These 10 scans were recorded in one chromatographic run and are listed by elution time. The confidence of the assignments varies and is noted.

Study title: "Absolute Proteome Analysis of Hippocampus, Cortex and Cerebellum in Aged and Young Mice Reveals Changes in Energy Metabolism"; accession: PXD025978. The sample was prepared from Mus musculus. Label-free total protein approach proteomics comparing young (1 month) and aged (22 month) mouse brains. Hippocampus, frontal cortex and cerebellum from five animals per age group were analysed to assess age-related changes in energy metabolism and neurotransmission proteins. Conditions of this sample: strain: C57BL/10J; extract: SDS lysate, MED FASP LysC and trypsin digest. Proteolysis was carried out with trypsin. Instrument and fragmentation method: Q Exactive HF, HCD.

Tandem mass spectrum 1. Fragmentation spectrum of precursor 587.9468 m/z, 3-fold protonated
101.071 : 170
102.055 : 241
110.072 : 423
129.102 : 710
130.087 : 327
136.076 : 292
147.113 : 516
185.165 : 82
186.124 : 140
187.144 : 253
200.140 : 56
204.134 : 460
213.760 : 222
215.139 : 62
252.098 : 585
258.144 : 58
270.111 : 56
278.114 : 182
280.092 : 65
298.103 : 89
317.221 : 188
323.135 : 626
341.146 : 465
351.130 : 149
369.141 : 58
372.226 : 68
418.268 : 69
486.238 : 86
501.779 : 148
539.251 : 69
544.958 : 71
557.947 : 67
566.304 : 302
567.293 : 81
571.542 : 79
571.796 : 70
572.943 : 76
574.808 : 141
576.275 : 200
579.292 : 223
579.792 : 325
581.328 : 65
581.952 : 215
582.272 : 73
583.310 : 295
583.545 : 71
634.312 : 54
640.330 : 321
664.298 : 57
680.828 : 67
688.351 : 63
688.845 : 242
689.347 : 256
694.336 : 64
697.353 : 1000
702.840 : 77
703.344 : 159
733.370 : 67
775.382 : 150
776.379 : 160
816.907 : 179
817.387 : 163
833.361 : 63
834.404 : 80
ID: ED(-h2o)AANNYARGHYTIGK, 80%; or E(-h2o)DAANNYARGHYTIGK, 10%
These differ only in where the modification sits.
Annotation (top candidate): 102.055 is a1 | 110.072 is immonium H | 129.102 is y1-H2O | 130.087 is y1-NH3 | 136.076 is immonium Y | 147.113 is y1 | 186.124 is y2-H2O | 187.144 is int. TI-CO | 204.134 is y2 | 215.139 is int. TI | 270.111 is a3 | 278.114 is int. NY | 280.092 is b3-H2O | 298.103 is b3 | 317.221 is y3 | 341.146 is a4 | 351.130 is b4-H2O | 369.141 is b4 | 418.268 is y4 | 501.779 is y9^2 | 581.328 is y5 | 582.272 is prec-NH3^3 | 583.310 is y10^2 | 640.330 is y11^2 | 688.351 is y12-H2O^2 | 688.845 is y12-NH3^2 | 689.347 is y12-NH3^2 iso1 | 697.353 is y12^2 | 816.907 is y15^2

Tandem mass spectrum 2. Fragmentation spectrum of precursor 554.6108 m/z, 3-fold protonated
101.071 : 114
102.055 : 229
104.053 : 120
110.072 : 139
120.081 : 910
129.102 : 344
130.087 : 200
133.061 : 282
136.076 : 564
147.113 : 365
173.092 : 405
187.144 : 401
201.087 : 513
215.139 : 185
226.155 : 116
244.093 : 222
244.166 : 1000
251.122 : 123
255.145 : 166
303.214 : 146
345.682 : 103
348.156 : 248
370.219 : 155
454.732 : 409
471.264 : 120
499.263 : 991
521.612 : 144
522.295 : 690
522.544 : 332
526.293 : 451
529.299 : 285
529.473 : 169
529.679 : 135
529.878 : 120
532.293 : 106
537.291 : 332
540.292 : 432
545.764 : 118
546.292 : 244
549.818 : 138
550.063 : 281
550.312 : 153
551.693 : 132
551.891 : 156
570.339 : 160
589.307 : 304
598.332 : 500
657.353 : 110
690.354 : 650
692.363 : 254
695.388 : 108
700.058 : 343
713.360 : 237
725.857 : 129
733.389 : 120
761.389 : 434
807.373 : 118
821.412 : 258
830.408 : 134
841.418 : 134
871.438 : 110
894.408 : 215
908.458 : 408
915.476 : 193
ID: RAAAEVN(deam)QEYGLDPK, 99%
Annotation: 101.071 is immonium Q | 102.055 is immonium E | 129.102 is y1-H2O | 130.087 is y1-NH3 | 136.076 is immonium Y | 147.113 is y1 | 226.155 is y2-H2O | 244.166 is y2 | 370.219 is b4 | 499.263 is b5 | 529.299 is y5 | 570.339 is a6 | 598.332 is b6 | 692.363 is y6 | 713.360 is b7 | 821.412 is y7 | 841.418 is b8

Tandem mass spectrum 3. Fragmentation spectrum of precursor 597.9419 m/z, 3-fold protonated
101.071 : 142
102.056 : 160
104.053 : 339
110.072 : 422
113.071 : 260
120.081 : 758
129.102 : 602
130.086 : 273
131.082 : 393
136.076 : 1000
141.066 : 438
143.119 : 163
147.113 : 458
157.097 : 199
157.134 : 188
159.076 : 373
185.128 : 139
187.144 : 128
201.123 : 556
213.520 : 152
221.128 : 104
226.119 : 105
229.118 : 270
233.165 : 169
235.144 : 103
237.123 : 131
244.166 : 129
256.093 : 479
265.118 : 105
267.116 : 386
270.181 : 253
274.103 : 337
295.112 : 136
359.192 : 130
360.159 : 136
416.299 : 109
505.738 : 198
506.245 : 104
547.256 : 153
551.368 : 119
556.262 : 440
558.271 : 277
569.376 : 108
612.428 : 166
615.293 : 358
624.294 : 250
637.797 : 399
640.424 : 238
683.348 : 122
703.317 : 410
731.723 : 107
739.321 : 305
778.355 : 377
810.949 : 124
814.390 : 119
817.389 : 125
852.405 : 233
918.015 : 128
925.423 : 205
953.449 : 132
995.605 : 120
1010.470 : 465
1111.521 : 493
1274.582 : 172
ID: GTDIMYTGTLDCW(diox)RK, 45%; or GTDIMYTGTLDC(diox)WRK, 40%
These differ only in where the modification sits.
Annotation (top candidate): 104.053 is immonium M | 129.102 is y1-H2O | 130.086 is y1-NH3 | 131.082 is a2 | 136.076 is immonium Y | 141.066 is b2-H2O | 147.113 is y1 | 159.076 is b2 | 201.123 is int. DI-CO | 229.118 is int. DI | 237.123 is int. YT-CO | 256.093 is b3-H2O | 265.118 is int. YT | 267.116 is int. MY-CO | 274.103 is b3 | 295.112 is int. MY | 360.159 is int. DIM | 505.738 is y8^2 | 547.256 is y9-H2O^2 | 556.262 is y9^2 | 624.294 is y4 | 637.797 is y10^2 | 703.317 is y11^2 | 739.321 is y5 | 852.405 is y6 | 953.449 is y7 | 1010.470 is y8 | 1111.521 is y9 | 1274.582 is y10

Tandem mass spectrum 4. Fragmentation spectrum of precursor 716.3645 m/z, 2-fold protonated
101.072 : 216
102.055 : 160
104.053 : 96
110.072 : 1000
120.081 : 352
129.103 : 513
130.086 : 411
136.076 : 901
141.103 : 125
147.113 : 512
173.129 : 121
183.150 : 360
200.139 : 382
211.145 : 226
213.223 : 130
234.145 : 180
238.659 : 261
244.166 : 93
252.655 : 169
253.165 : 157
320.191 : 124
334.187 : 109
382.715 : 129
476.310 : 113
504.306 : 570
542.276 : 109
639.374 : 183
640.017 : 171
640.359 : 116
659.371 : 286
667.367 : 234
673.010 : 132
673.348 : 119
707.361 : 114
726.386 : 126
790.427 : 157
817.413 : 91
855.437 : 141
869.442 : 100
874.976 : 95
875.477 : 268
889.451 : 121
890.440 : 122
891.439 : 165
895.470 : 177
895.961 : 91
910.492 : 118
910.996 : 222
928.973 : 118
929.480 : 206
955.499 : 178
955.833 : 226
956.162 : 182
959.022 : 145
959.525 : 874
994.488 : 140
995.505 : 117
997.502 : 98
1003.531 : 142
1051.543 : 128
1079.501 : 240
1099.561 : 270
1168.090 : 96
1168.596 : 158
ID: GFSHLEALLDDSK, 40%; or something else, 60%
Annotation: 102.055 is immonium E | 110.072 is immonium H | 120.081 is immonium F | 129.103 is y1-H2O | 130.086 is y1-NH3 | 147.113 is y1 | 234.145 is y2 | 542.276 is b5 | 673.348 is y6-NH3 | 707.361 is prec-H2O^2 | 855.437 is b8 | 890.440 is y8 | 1003.531 is y9

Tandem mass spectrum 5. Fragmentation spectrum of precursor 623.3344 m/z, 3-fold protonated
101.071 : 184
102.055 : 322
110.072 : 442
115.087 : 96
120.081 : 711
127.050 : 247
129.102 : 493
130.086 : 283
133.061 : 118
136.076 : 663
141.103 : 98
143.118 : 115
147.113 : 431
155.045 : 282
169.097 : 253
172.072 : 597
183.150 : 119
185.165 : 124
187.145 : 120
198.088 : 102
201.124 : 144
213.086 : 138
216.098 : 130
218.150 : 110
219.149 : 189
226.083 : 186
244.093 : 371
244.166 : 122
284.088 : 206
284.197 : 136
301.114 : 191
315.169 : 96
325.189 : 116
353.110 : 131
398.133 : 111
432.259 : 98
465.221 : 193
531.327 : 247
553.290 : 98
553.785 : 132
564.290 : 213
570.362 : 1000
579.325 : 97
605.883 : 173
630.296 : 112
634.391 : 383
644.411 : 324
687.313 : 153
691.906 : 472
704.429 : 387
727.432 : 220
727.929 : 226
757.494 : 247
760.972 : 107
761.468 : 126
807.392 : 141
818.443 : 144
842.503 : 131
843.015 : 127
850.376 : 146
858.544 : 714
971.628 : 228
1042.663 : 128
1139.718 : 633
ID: GNENAN(deam)GAPAITLLVREK, 99%
Annotation: 102.055 is immonium E | 129.102 is y1-H2O | 130.086 is y1-NH3 | 141.103 is int. AP-CO | 147.113 is y1 | 155.045 is b2-NH3 | 169.097 is int. AP | 172.072 is b2 | 216.098 is int. NE-CO | 226.083 is int. NE-H2O | 244.093 is int. NE | 284.088 is b3-NH3 | 301.114 is b3 | 398.133 is b4-NH3 | 432.259 is y3 | 531.327 is y4 | 570.362 is y10^2 | 605.883 is y11^2 | 634.391 is y12^2 | 644.411 is y5 | 691.906 is y13^2 | 757.494 is y6 | 858.544 is y7 | 971.628 is y8 | 1042.663 is y9 | 1139.718 is y10

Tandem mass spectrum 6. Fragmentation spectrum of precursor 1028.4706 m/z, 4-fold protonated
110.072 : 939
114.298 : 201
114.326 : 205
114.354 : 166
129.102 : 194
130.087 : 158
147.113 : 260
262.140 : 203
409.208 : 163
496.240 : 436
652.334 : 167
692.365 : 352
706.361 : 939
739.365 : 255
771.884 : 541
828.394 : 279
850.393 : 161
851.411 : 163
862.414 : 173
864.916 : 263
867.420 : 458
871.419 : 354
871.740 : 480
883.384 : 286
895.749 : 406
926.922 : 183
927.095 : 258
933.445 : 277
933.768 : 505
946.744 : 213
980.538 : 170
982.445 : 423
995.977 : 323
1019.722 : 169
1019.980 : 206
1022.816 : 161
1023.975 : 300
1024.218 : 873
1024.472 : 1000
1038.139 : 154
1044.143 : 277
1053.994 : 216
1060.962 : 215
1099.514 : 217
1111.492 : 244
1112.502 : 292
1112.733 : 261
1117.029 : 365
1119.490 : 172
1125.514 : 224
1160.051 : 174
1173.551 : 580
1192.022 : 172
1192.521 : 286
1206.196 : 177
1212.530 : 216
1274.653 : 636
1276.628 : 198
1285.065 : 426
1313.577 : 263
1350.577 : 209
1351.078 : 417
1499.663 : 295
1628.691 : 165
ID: TGTLTQNRMTVAHMWFDNQIHEADTTEN(deam)QSGVSFDK, 98%
Annotation: 110.072 is immonium H | 129.102 is y1-H2O | 130.087 is y1-NH3 | 147.113 is y1 | 262.140 is y2 | 409.208 is y3 | 496.240 is y4 | 652.334 is y6 | 706.361 is b13^2 | 739.365 is y7 | 771.884 is b14^2 | 828.394 is b21^3 | 850.393 is y8-NH3 | 864.916 is b15^2 | 867.420 is y8 | 871.419 is b22^3 | 883.384 is y16^2 | 933.445 is b24^3 | 982.445 is y9 | 995.977 is b17^2 | 1023.975 is prec-H2O^4 | 1024.218 is prec-NH3^4 | 1024.472 is prec-NH3^4 iso1 | 1060.962 is y19^2 | 1111.492 is y10 | 1112.502 is y10 iso1 | 1117.029 is b19^2 | 1173.551 is b20^2 | 1192.022 is y21^2 | 1192.521 is y21^2 iso1 | 1212.530 is y11 | 1274.653 is b12 | 1285.065 is y22^2 | 1313.577 is y12 | 1350.577 is y23^2 | 1351.078 is y23^2 iso1 | 1499.663 is y14 | 1628.691 is y15

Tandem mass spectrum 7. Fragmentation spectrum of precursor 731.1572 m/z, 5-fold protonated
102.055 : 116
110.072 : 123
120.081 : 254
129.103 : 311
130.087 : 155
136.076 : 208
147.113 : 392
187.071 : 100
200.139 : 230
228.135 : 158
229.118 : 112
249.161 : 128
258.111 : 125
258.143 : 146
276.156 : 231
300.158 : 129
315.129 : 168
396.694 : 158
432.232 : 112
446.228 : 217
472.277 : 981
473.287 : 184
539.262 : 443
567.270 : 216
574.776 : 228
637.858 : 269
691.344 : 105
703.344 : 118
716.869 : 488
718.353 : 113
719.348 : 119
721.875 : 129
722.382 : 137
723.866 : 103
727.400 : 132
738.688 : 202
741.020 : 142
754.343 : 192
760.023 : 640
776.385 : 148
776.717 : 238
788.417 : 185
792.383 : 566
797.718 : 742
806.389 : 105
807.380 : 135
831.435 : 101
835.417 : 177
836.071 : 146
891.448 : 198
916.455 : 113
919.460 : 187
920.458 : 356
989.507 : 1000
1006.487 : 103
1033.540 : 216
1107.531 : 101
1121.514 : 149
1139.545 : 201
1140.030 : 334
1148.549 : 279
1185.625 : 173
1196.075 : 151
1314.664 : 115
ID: NLMHAPQVADAILGNQM(ox)FTHYDRAHIAQLCEK, 85%; or something else, 15%
Annotation: 102.055 is immonium E | 110.072 is immonium H | 120.081 is immonium F | 129.103 is y1-H2O | 130.087 is y1-NH3 | 136.076 is immonium Y | 147.113 is y1 | 187.071 is int. AD | 200.139 is a2 | 228.135 is b2 | 258.111 is int. ADA | 258.143 is y2-H2O | 276.156 is y2 | 300.158 is int. DAI | 396.694 is b7^2 | 446.228 is b8^2 | 539.262 is b10^2 | 567.270 is b5 | 574.776 is b11^2 | 691.344 is y6 | 723.866 is y12^2 | 741.020 is y18^3 | 760.023 is y19^3 | 792.383 is b7 | 797.718 is y20^3 | 835.417 is y21^3 | 891.448 is b8 | 916.455 is y15^2 | 1107.531 is y19-CH4SO^2 | 1139.545 is y19^2 | 1148.549 is b11 | 1196.075 is y20^2

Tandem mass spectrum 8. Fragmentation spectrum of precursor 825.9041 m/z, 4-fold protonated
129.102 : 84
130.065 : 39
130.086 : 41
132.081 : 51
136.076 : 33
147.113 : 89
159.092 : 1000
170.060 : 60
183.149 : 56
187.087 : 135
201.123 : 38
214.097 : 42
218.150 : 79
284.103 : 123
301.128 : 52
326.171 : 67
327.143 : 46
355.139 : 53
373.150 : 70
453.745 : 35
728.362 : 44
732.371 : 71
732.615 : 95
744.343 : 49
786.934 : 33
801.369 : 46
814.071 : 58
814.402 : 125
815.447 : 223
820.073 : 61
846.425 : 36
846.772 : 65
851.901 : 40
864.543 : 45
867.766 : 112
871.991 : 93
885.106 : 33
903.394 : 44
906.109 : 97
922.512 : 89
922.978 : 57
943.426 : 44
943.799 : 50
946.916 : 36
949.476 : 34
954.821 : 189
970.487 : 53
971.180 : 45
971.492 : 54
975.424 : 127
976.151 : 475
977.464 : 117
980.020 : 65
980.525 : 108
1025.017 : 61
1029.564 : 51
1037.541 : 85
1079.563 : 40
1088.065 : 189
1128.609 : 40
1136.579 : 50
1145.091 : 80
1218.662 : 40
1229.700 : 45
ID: EGWPLDIRVGLIGSCTNSSYEDM(ox)GRSAAVAK as its M+2 isotope, 90%
Annotation: 129.102 is y1-H2O | 130.086 is y1-NH3 | 136.076 is immonium Y | 147.113 is y1 | 159.092 is immonium W | 201.123 is y2-NH3 | 218.150 is y2 | 326.171 is int. PLD | 355.139 is b3-H2O | 373.150 is b3 | 453.745 is y9^2 | 732.371 is y28^4 | 744.343 is y14^2 | 801.369 is y15^2 | 851.901 is y16^2 | 867.766 is y25^3 | 903.394 is y17^2 | 906.109 is y26^3 | 943.426 is y19-CH4SO^2 | 943.799 is y27^3 | 946.916 is y18^2 | 949.476 is b8-H2O | 975.424 is y19^2 | 976.151 is y28^3 | 1218.662 is b11-H2O

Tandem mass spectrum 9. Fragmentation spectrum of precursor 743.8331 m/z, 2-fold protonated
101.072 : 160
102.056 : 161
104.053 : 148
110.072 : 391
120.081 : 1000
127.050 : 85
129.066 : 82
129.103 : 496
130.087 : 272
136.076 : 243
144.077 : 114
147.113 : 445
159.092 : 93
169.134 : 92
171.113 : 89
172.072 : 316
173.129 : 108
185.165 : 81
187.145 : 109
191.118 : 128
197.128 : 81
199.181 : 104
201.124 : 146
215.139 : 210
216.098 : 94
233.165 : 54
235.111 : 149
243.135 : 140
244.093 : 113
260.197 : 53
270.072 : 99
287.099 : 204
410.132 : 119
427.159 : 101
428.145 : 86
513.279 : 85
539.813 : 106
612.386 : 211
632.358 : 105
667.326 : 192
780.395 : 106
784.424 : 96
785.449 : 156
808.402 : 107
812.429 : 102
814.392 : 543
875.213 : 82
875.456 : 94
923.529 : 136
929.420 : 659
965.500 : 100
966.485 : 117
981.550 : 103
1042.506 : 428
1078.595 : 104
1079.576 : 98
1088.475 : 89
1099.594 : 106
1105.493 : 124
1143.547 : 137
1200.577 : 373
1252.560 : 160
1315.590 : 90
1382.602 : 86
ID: NGDGTIDFREFIC, 99%
Annotation: 102.056 is immonium E | 120.081 is immonium F | 144.077 is a2 | 172.072 is b2 | 187.145 is int. TI-CO | 197.128 is int. TI-H2O | 215.139 is int. TI | 235.111 is y2 | 270.072 is b3-NH3 | 287.099 is b3 | 427.159 is b5-H2O | 428.145 is b5-NH3 | 667.326 is y5 | 814.392 is y6 | 929.420 is y7 | 1042.506 is y8 | 1088.475 is b10-NH3 | 1105.493 is b10 | 1143.547 is y9 | 1200.577 is y10 | 1252.560 is b11 | 1315.590 is y11

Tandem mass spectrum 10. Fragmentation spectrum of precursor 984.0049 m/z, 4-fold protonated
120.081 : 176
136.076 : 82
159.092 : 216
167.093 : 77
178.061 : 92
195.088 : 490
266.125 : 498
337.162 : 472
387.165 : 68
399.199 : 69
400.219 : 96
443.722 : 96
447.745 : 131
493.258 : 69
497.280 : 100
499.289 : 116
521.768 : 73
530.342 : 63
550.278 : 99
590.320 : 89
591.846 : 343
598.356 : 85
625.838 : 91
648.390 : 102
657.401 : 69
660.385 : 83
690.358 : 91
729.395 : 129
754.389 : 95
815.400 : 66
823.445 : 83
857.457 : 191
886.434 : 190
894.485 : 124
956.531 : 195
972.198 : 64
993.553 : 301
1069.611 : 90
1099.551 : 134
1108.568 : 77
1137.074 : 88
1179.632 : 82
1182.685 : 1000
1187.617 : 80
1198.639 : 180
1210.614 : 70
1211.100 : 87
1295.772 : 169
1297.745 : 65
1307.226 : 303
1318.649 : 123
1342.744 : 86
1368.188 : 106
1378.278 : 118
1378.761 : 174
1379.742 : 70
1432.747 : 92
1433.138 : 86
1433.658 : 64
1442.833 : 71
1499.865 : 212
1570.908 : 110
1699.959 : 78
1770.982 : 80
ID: RGTGGVDTAAVGGVFDVSNADRLGFSEVELVQMVVD(-h2o)GVK, 85%; or something else, 15%
Annotation: 120.081 is immonium F | 399.199 is b9-H2O^2 | 400.219 is y4 | 443.722 is b10^2 | 493.258 is b11^2 | 499.289 is y5 | 521.768 is b12^2 | 550.278 is b13^2 | 598.356 is y6 | 729.395 is y7 | 815.400 is b9 | 857.457 is y8 | 886.434 is b10 | 956.531 is y9 | 1069.611 is y10 | 1099.551 is b13 | 1108.568 is b23^2 | 1137.074 is b24^2 | 1187.617 is y22^2 | 1198.639 is b14 | 1210.614 is b25^2 | 1318.649 is b27^2 | 1368.188 is b28^2